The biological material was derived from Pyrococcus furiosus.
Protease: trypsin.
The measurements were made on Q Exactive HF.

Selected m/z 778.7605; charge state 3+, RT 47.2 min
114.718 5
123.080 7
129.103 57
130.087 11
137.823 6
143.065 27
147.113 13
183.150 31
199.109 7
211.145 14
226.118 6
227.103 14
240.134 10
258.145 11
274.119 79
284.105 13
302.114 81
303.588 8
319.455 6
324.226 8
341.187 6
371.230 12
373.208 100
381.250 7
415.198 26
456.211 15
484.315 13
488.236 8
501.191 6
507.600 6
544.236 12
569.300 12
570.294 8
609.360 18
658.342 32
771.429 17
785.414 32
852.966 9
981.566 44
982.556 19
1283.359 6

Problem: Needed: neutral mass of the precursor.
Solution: 2333.260 Da, i.e. (m/z − 1.00728) × 3.

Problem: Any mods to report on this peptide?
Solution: No, none.

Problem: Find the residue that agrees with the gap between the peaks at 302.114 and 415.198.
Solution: They sit 113.084 apart, and that matches leucine or isoleucine (L/I) (residue mass 113.084).

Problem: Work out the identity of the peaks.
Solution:
  147.113 y1
  373.208 y3
  488.236 y4
  658.342 y6
  771.429 y7
  981.566 y9
  302.114 b2
  415.198 b3
  544.236 b4
  785.414 b6
  129.103 y1-H2O
  130.087 y1-NH3
  258.145 y2-H2O
  284.105 b2-H2O
  274.119 a2
  183.150 internal IP-CO
  199.109 internal PE-CO
  211.145 internal IP
  227.103 internal PE
  324.226 internal LPL
  371.230 internal LEK
  381.250 internal PLLG
  456.211 internal PDKD
  484.315 internal LEKI
  609.360 internal PLLGLD

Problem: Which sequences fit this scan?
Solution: {"DWLEKIPDKDLPLLGLDPEK": "99%"}

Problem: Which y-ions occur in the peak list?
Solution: y1, y3, y4, y6, y7 and y9.